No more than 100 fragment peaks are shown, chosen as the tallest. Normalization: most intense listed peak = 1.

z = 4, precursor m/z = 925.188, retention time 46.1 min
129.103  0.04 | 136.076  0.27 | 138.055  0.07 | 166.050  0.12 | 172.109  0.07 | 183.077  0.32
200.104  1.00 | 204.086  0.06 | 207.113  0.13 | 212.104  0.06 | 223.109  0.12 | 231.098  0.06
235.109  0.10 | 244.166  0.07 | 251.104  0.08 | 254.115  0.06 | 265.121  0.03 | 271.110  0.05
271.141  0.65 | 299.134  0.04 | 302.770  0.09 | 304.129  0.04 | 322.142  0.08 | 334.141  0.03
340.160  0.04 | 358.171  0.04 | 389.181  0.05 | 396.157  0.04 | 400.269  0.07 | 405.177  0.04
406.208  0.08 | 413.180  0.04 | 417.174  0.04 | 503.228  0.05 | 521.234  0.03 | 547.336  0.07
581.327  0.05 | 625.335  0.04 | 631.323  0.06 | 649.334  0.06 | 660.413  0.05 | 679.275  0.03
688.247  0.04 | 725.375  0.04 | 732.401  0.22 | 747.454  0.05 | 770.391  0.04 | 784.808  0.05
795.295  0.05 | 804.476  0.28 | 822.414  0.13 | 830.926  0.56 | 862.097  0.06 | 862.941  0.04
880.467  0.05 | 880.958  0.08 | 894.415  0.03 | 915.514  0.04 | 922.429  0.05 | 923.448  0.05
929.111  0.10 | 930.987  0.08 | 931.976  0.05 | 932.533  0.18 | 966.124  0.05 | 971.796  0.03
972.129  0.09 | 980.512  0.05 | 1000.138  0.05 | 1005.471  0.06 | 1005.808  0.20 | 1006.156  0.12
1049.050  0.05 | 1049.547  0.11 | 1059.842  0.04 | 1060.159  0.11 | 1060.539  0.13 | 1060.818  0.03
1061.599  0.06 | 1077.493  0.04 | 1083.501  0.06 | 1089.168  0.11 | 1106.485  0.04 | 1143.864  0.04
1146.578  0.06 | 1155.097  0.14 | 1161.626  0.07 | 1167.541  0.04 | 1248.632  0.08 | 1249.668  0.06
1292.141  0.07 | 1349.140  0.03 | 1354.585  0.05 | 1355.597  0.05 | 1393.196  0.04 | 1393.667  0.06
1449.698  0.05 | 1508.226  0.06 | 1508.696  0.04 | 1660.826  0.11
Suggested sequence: AQAYSYTESDSGEPDHVTVPNSNSTQQGSLFRPK
Assignment confidence: confident, 99%
Mods: none | Monoisotopic mass: 3696.6928 Da | Share of listed intensity explained: 67% | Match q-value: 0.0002 | Order not fixed by the main ion series: A1-Q2, Y4-S5, E8-S9, D10-E13, P14-D15, P20-N21, S22-S24, T25-Q26, P33-K34
Fragment ions: 129.103 (y1-H2O); 136.076 (imm(Y)); 172.109 (a2); 183.077 (b2-NH3); 200.104 (b2); 207.113 (AY-CO internal); 212.104 (PN internal); 223.109 (YS-CO internal); 231.098 (TE internal); 235.109 (AY internal); 244.166 (y2); 251.104 (YS internal); 254.115 (b3-NH3); 265.121 (YT internal); 271.141 (b3); 299.134 (PNS internal); 304.129 (AYS-H2O internal); 322.142 (AYS internal); 340.160 (TQQ-H2O internal); 358.171 (TQQ internal); 400.269 (y3); 413.180 (PNSN internal); 417.174 (b4-NH3); 503.228 (b5-H2O); 521.234 (b5); 547.336 (y4); 581.327 (y10²⁺); 649.334 (PDHVTV internal); 660.413 (y5); 725.375 (y13²⁺); 747.454 (y6); 770.391 (y21³⁺); 804.476 (y7); 822.414 (y15-NH3²⁺); 830.926 (y15²⁺); 880.467 (y16²⁺); 915.514 (y8-NH3); 930.987 (y17²⁺); 932.533 (y8); 971.796 (y27³⁺); 972.129 (y27³⁺ isotope); 980.512 (y18²⁺); 1005.471 (y28³⁺); 1005.808 (y28³⁺ isotope); 1049.050 (y19²⁺); 1049.547 (y19²⁺ isotope); 1059.842 (y29³⁺); 1146.578 (y21-NH3²⁺); 1155.097 (y21²⁺); 1161.626 (y10); 1349.140 (y25²⁺); 1660.826 (y15)

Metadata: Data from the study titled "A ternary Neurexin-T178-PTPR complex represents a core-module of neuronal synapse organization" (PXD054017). Species listed for the study: Mus musculus and Rattus norvegicus. The protease used was trypsin. Fragmentation was done with HCD.